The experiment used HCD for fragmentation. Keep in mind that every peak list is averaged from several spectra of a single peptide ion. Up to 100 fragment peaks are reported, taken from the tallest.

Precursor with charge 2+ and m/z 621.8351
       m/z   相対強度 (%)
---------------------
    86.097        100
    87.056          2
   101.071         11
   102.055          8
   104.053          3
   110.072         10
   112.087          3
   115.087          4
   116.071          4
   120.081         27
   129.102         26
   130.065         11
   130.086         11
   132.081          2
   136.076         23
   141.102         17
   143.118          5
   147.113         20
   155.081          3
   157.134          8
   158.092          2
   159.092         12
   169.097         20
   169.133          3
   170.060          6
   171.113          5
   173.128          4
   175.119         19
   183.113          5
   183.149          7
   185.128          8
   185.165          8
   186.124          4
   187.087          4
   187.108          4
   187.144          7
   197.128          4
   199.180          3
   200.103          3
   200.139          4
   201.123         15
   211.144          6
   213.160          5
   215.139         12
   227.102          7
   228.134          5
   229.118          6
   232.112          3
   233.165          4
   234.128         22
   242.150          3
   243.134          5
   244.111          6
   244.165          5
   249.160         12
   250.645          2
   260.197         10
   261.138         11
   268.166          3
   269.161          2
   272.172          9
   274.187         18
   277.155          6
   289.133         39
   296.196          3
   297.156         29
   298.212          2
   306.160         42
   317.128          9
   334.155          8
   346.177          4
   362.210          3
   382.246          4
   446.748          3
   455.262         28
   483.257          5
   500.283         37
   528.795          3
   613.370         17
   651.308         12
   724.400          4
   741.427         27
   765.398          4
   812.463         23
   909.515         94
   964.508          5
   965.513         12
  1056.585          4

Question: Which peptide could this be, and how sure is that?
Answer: WFPAQLPEVR - 99%

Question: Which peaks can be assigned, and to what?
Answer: 86.097 = imm. L/I | 101.071 = imm. Q | 102.055 = imm. E | 112.087 = imm. R-17 | 120.081 = imm. F | 141.102 = internal-PA-28 | 158.092 = y1-17 | 159.092 = imm. W | 169.097 = internal-PA | 175.119 = y1 | 183.149 = internal-LP-28 | 200.103 = internal-AQ | 201.123 = internal-EV-28 | 211.144 = internal-LP | 227.102 = internal-PE | 229.118 = internal-EV | 242.150 = internal-QL | 274.187 = y2 | 297.156 = internal-PAQ | 306.160 = a2 | 334.155 = b2 | 362.210 = y6-18^2 | 446.748 = y8-17^2 | 455.262 = y8^2 | 483.257 = y4-17 | 500.283 = y4 | 528.795 = y9^2 | 613.370 = y5 | 724.400 = y6-17 | 741.427 = y6 | 812.463 = y7 | 909.515 = y8 | 1056.585 = y9

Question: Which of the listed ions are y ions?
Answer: y1, y2, y4, y5, y6, y7, y8 and y9.

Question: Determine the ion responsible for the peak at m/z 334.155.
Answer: m/z 334.155 corresponds to b2, i.e. the first 2 residues (WF), charge 1+.

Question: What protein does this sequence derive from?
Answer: Uncharacterized protein YnaE (ynaE, P76073), residues 9 to 18 (shared; other genes: 1).

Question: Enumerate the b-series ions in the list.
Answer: b2.